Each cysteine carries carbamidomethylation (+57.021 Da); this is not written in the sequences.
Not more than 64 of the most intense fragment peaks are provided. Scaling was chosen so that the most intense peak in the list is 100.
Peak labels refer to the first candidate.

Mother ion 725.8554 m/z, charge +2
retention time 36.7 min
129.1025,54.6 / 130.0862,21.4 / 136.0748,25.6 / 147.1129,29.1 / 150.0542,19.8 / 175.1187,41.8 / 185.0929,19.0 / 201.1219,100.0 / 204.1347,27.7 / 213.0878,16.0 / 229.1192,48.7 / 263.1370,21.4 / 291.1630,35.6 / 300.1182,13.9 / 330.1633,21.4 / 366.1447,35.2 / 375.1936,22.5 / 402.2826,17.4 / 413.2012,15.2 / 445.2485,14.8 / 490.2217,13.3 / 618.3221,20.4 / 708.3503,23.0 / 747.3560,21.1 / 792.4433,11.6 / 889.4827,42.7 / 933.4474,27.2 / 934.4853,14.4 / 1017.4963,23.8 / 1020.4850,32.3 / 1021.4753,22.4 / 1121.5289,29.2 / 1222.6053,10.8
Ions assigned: 147.1129 is y1+, 204.1347 is y2+, 375.1936 is y4+, 490.2217 is y5+, 618.3221 is y6+, 747.3560 is y7+, 933.4474 is y9+, 1020.4850 is y10+, 1121.5289 is y11+, 1222.6053 is y12+, 229.1192 is b2+, 330.1633 is b3+, 129.1025 is y1-H2O+, 130.0862 is y1-NH3+, 413.2012 is b4-H2O+, 201.1219 is a2+
Likeliest peptide: DLTTSSVEKDNGGK
Assignment confidence: 0.99
Mods: none
Chemical formula: C58H99N17O26
Calculated monoisotopic mass: 1449.6947 Da
Precursor mass error: +1.1 ppm
Neutral mass: 1449.696 Da
Residues whose order the peaks leave open: D1-L2, S6-V7, N11-G12

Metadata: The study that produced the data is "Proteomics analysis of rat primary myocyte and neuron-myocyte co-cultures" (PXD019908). Sample from Rattus norvegicus. Enzyme used for proteolysis: trypsin. Instrument | Q Exactive.